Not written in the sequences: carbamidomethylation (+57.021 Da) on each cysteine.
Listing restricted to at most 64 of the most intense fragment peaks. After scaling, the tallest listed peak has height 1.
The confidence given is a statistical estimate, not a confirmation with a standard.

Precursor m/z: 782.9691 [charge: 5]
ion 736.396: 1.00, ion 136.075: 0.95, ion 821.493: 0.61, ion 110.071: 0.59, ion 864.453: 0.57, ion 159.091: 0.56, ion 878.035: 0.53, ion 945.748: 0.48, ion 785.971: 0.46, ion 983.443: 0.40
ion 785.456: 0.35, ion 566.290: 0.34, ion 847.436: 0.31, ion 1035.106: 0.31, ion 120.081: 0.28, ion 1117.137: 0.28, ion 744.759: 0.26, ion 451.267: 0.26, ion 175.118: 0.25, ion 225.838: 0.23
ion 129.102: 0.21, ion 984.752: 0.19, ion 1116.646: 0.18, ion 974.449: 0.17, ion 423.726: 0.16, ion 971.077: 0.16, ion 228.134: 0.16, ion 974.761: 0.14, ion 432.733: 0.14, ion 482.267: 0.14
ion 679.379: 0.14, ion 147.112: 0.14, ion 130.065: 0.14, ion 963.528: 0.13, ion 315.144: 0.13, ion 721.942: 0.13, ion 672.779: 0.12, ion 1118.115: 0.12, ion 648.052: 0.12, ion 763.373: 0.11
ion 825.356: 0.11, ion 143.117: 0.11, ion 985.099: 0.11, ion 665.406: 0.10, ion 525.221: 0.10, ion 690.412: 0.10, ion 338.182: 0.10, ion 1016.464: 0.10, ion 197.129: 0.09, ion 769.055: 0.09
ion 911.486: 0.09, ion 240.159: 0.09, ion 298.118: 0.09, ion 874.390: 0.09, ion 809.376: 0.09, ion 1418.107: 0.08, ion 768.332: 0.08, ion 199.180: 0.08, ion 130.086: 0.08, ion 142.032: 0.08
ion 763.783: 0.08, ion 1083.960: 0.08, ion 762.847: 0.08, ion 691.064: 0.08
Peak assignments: Imm-H 110.07 | Imm-F 120.08 | Imm-Y 136.08 | y1 175.12 | internal VQ 228.13 | y2 338.18 | y7-H2O++ 423.73 | y7++ 432.73 | y3 451.27 | y8++ 482.27 | b4 525.22 | y4 566.29 | b10++ 672.78 | y5 679.38 | y6 736.40 | b18+++ 768.33 | y7-NH3 847.44 | y7 864.45 | b24+++ 945.75 | y8 963.53 | b25+++ 983.44 | b26+++ 1016.46 | b24++ 1418.11
Best hit: ICNHPYM[Oxidation]FQHIEESFSEHLGFTGGIVQGLDLYR 90%
Mods: oxidation on M7; Matched intensity: 49%; Bond coverage: 12 of 32; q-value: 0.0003; Protein: SWI/SNF-related matrix-associated actin-dependent regulator of chromatin subfamily A member 4 (SMARCA4, P51532); Position in protein: 1045-1077; Protein's organism: Homo sapiens; Neutral mass: 3909.809 Da; Residues whose order the peaks leave open: I1-H4, P5-H10, I11-H18, L19-G24

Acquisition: The sample under study is from Homo sapiens. Enzymatic digestion was performed using trypsin. The instrument was Q Exactive, and the fragmentation method was HCD.